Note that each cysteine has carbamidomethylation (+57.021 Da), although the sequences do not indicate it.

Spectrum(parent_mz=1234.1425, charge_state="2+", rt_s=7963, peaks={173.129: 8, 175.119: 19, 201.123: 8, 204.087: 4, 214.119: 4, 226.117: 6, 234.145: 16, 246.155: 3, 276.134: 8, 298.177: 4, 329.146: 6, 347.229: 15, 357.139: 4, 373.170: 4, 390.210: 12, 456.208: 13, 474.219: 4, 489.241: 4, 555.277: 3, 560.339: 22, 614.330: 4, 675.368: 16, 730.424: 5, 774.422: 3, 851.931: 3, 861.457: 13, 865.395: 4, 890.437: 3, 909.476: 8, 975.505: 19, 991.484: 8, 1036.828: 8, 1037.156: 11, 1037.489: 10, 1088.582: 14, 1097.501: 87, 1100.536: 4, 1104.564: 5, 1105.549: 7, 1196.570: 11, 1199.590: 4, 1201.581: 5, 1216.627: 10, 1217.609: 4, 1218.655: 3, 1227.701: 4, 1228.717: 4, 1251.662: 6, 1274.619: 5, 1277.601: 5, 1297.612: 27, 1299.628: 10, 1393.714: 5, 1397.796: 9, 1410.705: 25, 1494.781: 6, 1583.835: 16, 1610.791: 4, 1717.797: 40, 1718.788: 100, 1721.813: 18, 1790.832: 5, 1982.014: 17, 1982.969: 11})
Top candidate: KIFQNVQDGSVYLNSVDGGVLSK, probability 0.99
Monoisotopic mass: 2466.2755 Da | Mass error: -2.0 ppm | Matched intensity: 23% | Bonds covered: 11 of 22 | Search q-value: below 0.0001 | Protein match: Ras-related protein Rab-14 (C4PY91) | Protein positions: 172-194 | Species: Schistosoma mansoni | Order not shown by the fragments: K1-V6, Q7-D8, G9-V11, G18-V20, S22-K23
Peak identities: y(2) = 234.15, y(3) = 347.23, y(6) = 560.34, y(7) = 675.37, y(8) = 774.42, y(9) = 861.46, y(10) = 975.51, y(11) = 1088.58, y(12) = 1251.66, y(15) = 1494.78, b(6) = 730.42, b(11) = 1216.63, y(21)-18^2 = 1104.56, b(5)-17 = 614.33, b(10)-17 = 1100.54, b(11)-17 = 1199.59, internal GGV = 214.12, internal VDGG = 329.15, internal FQNV = 489.24

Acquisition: This sample is of Schistosoma mansoni origin. Sample details: material: male posterior third (back end); time: adult, 45 days after mouse infection; sex: male. Protease: trypsin.